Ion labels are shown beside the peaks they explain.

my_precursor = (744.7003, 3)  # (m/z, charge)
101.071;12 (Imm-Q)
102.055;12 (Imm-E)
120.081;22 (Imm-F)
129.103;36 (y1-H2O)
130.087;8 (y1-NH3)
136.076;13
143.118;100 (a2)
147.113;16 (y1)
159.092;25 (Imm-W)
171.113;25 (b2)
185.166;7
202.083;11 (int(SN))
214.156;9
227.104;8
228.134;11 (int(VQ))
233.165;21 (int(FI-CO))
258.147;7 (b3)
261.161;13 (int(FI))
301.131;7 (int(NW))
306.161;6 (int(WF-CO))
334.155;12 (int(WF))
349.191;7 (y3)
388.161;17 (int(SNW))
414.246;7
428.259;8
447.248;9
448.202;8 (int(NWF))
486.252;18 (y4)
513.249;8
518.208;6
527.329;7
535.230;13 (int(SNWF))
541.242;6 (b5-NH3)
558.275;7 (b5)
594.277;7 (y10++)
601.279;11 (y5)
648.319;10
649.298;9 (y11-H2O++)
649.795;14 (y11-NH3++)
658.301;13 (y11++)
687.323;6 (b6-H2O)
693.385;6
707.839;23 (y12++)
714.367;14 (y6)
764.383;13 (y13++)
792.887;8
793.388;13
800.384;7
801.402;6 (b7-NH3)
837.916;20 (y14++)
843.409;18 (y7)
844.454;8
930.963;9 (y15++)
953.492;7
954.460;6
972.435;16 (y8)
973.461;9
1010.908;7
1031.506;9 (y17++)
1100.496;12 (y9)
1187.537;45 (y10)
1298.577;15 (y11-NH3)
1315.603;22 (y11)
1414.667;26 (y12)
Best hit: GISNWFIVQSQEELDHAMK (confident, 99%)
Mods: none
Formula: C99H150N26O31S
Error: +4.9 ppm
Explained intensity: 82%
Bond coverage: 16 of 18
Source protein: Ferritin (MMP1159, Q6LY34)
Stretches of unproven order: G1-I2, A17-M18

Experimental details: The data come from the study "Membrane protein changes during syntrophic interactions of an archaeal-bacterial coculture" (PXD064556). Species listed for the study: Nitratidesulfovibrio vulgaris str. Hildenborough and Methanococcus maripaludis S2. Sample conditions: treatment: monoculture; material: whole cells; medium: CCMA medium, anaerobic, 37 °C; time: stationary phase. The sample was digested using trypsin. For these measurements the instrument was Orbitrap Exploris 480 and fragmentation was done by HCD.